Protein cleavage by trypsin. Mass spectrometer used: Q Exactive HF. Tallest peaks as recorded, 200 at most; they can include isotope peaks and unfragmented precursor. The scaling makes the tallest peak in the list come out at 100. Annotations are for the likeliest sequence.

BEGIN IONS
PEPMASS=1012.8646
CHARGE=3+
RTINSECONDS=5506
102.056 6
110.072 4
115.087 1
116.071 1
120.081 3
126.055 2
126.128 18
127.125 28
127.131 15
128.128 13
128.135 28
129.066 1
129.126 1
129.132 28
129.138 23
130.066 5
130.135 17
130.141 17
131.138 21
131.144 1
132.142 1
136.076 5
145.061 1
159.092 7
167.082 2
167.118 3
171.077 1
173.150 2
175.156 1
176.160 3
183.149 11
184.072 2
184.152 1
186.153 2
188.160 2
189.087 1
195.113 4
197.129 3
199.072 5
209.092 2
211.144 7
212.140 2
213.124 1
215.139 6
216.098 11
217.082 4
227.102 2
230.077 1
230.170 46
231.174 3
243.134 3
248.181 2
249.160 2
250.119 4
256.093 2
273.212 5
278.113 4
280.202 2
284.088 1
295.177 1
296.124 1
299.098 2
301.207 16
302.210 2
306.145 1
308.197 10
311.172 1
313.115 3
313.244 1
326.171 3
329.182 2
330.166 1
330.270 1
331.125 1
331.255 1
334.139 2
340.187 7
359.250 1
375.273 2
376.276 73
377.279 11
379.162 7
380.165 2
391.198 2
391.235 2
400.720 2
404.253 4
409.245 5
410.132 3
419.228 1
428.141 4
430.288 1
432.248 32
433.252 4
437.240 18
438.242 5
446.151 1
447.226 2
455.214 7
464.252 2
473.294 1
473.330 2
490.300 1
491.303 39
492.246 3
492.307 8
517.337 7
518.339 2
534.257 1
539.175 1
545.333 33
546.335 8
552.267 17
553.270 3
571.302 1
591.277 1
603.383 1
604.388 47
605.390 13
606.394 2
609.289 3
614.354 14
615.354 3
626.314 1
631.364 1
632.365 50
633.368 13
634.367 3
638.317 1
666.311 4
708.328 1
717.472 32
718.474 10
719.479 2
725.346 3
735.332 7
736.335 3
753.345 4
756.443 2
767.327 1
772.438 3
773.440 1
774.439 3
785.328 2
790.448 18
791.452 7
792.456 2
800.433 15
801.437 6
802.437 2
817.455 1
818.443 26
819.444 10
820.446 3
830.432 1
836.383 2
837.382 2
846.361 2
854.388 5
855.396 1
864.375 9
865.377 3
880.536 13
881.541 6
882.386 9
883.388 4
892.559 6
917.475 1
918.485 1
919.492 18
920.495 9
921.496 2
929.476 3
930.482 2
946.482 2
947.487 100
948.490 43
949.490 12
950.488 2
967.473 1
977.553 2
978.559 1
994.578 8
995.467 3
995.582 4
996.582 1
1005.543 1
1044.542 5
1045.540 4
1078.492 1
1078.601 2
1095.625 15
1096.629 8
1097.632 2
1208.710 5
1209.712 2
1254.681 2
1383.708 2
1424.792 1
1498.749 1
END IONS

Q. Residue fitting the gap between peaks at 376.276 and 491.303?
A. Observed difference: 115.027. Matching residue: aspartate (D). Residue mass: 115.027.

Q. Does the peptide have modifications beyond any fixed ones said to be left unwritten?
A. Reportable modification: yes; a TMT 6/10/11-plex tag on the N-terminus and a TMT 6/10/11-plex tag on K23.

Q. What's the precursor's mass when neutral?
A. Multiplying (m/z − 1.00728) by 3 gives a neutral mass of 3035.572 Da.

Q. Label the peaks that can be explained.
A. 376.276 [y1], 491.303 [y2], 604.388 [y3], 717.472 [y4], 880.536 [y5], 994.578 [y6], 1095.625 [y7], 1208.710 [y8], 1424.792 [y10], 301.207 [b1], 432.248 [b2], 545.333 [b3], 632.365 [b4], 818.443 [b5], 947.487 [b6], 1044.542 [b7], 1254.681 [b9], 1383.708 [b10], 1498.749 [b11], 359.250 [y1-NH3], 473.294 [y2-H2O], 977.553 [y6-NH3], 1078.601 [y7-NH3], 614.354 [b4-H2O], 800.433 [b5-H2O], 929.476 [b6-H2O], 273.212 [a1], 404.253 [a2], 517.337 [a3], 790.448 [a5], 919.492 [a6], 145.061 [internal GS], 167.118 [internal PP-CO], 183.149 [internal PL-CO], 189.087 [internal SE-CO], 195.113 [internal PP], 197.129 [internal IT-H2O], 199.072 [internal SE-H2O], 209.092 [internal EP-H2O], 211.144 [internal PL], 215.139 [internal IT], 216.098 [internal TN], 217.082 [internal SE], 227.102 [internal EP], 230.077 [internal DGG], 243.134 [internal LE], 250.119 [internal NY-CO], 278.113 [internal NY], 308.197 [internal PPL], 311.172 [internal ITN-H2O], 329.182 [internal ITN], 330.166 [internal SEI], 331.125 [internal GGSE], 340.187 [internal PLE], 379.162 [internal TNY], 391.198 [internal NYI], 437.240 [internal EPPL], 455.214 [internal PLED], 492.246 [internal ITNY], 552.267 [internal PPLED], 609.289 [internal PPLEDG], 102.056 [Imm-E], 136.076 [Imm-Y], 159.092 [Imm-W], 230.170 [tag ion], 126.128 [reporter], 127.125 [reporter], 127.131 [reporter], 128.128 [reporter], 128.135 [reporter], 129.126 [reporter], 129.132 [reporter], 129.138 [reporter], 130.135 [reporter], 130.141 [reporter], 131.138 [reporter], 131.144 [reporter], 132.142 [reporter 13C], 184.152 [internal PL-CO 13C], 231.174 [tag ion 13C], 302.210 [b1 13C], 377.279 [y1 13C], 380.165 [internal TNY 13C], 433.252 [b2 13C], 438.242 [internal EPPL 13C], 492.307 [y2 13C], 518.339 [a3 13C], 546.335 [b3 13C], 553.270 [internal PPLED 13C], 605.390 [y3 13C], 606.394 [y3 13C2], 615.354 [b4-H2O 13C], 633.368 [b4 13C], 634.367 [b4 13C2], 718.474 [y4 13C], 719.479 [y4 13C2], 791.452 [a5 13C], 792.456 [a5 13C2], 801.437 [b5-H2O 13C], 802.437 [b5-H2O 13C2], 819.444 [b5 13C], 820.446 [b5 13C2], 881.541 [y5 13C], 920.495 [a6 13C], 921.496 [a6 13C2], 930.482 [b6-H2O 13C], 948.490 [b6 13C], 949.490 [b6 13C2], 950.488 [b6 13C3], 978.559 [y6-NH3 13C], 995.582 [y6 13C], 996.582 [y6 13C2], 1045.540 [b7 13C], 1096.629 [y7 13C], 1097.632 [y7 13C2], 1209.712 [y8 13C]

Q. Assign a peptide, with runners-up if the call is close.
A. [TMT6plex]-AMLSWEPPLEDGGSEITNYIIDK[TMT6plex] (99%)

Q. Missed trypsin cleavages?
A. Count: 0.

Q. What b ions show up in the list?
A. b1, b2, b3, b4, b5, b6, b7, b9, b10 and b11.